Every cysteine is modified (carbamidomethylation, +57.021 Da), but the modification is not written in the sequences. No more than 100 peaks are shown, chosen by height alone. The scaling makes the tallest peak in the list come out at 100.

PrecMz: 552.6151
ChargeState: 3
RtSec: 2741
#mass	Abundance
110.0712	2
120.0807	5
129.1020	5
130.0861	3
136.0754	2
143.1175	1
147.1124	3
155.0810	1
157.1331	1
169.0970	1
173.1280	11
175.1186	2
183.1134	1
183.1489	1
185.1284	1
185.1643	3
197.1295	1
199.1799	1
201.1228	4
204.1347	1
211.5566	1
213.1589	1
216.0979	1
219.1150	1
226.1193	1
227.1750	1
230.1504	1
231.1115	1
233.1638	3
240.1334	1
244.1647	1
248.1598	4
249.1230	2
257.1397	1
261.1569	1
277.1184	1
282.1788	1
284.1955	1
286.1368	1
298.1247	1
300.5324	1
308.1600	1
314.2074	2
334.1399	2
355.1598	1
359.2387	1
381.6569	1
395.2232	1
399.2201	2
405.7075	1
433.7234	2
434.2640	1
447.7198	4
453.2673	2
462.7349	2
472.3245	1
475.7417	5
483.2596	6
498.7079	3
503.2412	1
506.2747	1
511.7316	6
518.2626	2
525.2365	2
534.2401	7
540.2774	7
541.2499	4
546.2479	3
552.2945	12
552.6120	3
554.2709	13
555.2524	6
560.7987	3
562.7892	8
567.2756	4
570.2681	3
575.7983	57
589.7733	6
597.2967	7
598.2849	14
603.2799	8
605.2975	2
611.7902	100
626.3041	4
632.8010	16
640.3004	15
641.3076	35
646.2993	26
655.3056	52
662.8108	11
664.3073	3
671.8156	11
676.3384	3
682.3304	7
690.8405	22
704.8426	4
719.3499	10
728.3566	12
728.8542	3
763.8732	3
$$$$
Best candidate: SLLFPAINVNDSVTK and a calcium ion in place of two protons (+37.947 Da), position not fixed by the fragments
Reliability: less likely
Fragment ions: [(120.0807, "imm. F"), (129.1020, "y1-H2O"), (130.0861, "y1-NH3"), (147.1124, "y1"), (173.1280, "a2"), (183.1134, "b2-H2O"), (201.1228, "b2"), (230.1504, "y2-H2O"), (248.1598, "y2"), (314.2074, "b3"), (434.2640, "y4"), (541.2499, "y10-NH3++"), (552.6120, "parent+++"), (589.7733, "y11-NH3++"), (598.2849, "y11++"), (662.8108, "y12-H2O++"), (671.8156, "y12++"), (719.3499, "y13-H2O++"), (728.3566, "y13++"), (728.8542, "y13++ M+1")]

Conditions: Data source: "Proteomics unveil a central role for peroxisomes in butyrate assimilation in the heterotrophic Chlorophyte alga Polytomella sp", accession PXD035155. Species of origin: Polytomella sp. SAG 198.80. Recorded for this sample: strain: SAG 198.80; material: cells; medium: HBP medium with butyrate (1 gC/L); time: exponential growth phase. The protein sample was treated with trypsin for digestion. The experiment used Q Exactive HF as its mass spectrometer.